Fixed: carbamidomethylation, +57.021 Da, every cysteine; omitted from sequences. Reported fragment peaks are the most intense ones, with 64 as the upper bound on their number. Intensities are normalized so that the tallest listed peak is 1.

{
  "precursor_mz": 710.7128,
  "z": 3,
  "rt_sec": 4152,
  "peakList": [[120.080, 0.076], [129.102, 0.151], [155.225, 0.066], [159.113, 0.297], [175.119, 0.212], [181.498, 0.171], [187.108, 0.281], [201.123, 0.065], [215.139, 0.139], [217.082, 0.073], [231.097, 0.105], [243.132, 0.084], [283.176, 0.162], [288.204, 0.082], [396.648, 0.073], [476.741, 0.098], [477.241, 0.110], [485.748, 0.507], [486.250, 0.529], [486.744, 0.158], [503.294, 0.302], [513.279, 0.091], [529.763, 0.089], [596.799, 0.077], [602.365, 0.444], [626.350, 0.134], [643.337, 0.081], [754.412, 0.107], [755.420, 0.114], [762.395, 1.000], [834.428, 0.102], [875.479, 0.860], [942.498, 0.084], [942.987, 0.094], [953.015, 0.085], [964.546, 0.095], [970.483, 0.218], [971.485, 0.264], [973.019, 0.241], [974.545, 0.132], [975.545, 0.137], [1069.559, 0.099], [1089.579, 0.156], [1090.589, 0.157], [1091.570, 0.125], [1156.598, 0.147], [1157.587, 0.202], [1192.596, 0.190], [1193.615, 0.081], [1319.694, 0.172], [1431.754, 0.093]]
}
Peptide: VSPGKTELGATDVLCVNTIR
ID confidence: almost certain, 99%
Modifications: only the fixed ones | Molecular formula: C90H156N26O31S | Theoretical neutral mass: 2129.1151 Da | Mass error: +0.7 ppm | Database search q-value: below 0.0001 | Species: Toxoplasma gondii | Measured neutral mass: 2129.117 Da
Fragment assignments:
y(1): 175.119
y(2): 288.204
y(4): 503.294
y(5): 602.365
y(6): 762.395
y(7): 875.479
y(8): 974.545
y(9): 1089.579
y(13): 1431.754
b(2): 187.108
b(12): 1156.598
a(2): 159.113
int. TI: 215.139
int. TD: 217.082
int. TE: 231.097
int. EL: 243.132
int. PGK: 283.176
int. PGKTEL: 626.350
y(8) iso1: 975.545
y(9) iso1: 1090.589

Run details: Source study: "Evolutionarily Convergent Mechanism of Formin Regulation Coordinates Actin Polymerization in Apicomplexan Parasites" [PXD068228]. This sample is of Toxoplasma gondii ME49 origin. Sample conditions: strain: ME49; extract: in-gel tryptic digest. Digestion protease: trypsin. MS instrument: Orbitrap Eclipse.